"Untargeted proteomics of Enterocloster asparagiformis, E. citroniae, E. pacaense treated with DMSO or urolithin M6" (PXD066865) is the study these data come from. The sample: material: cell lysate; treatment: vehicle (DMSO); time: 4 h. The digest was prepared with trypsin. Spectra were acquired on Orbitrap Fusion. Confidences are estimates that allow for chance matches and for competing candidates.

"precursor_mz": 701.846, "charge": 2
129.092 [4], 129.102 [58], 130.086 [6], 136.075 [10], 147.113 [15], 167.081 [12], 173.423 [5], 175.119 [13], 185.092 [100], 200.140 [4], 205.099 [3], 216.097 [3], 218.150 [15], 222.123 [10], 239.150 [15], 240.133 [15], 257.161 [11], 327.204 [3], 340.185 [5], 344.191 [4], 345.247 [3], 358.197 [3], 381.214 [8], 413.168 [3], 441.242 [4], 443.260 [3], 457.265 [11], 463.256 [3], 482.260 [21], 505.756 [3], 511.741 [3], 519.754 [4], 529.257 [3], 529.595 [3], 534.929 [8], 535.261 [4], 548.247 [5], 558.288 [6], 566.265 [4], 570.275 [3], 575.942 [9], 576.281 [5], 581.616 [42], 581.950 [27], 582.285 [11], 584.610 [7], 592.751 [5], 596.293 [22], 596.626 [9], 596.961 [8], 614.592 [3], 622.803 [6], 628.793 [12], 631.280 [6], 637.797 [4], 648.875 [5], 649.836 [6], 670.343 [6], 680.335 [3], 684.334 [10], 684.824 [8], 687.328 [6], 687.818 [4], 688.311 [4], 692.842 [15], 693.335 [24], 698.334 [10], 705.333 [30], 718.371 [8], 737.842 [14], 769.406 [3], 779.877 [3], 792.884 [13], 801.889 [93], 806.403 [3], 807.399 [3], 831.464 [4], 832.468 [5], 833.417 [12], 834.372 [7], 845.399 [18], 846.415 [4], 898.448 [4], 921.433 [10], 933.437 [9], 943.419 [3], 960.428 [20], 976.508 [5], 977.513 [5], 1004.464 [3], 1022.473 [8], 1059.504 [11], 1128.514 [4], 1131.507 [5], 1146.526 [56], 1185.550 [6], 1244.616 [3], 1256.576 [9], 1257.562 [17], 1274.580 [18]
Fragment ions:
- y1 +K, 147.11
- y2 +A, 218.15
- y3 +Y, 381.21
- y4 +T, 482.26
- y6 +TD, 698.33
- y7 +F, 845.40
- y8 +D, 960.43
- y9 +V, 1059.50
- y10 +S, 1146.53
- y11 +Q, 1274.58
- y11++, 637.80
- b2 +KQ, 257.16
- b3 +S, 344.19
- b4 +V, 443.26
- b5 +D, 558.29
- b7 +FT, 806.40
- b8 +D, 921.43
- b9 +T, 1022.47
- b9++, 511.74
- b10 +Y, 1185.55
- b11 +A, 1256.58
- b11++, 628.79
- y1-H2O, 129.10
- y1-NH3, 130.09
- y2-H2O, 200.14
- y10-H2O, 1128.51
- y11-NH3, 1257.56
- b2-H2O, 239.15
- b2-NH3, 240.13
- b9-H2O, 1004.46
- precursor-H2O++, 692.84
- precursor-NH3++, 693.34
- immonium Y, 136.08
- b7 isotope, 807.40
Call: KQSVDFTDTYAK, 99%
Chemical formula: C62H95N15O22
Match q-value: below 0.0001
From protein: Basic amino acid ABC transporter substrate-binding protein (WMQ36_02350, A0ABV1D088)
Taxon: Enterocloster hominis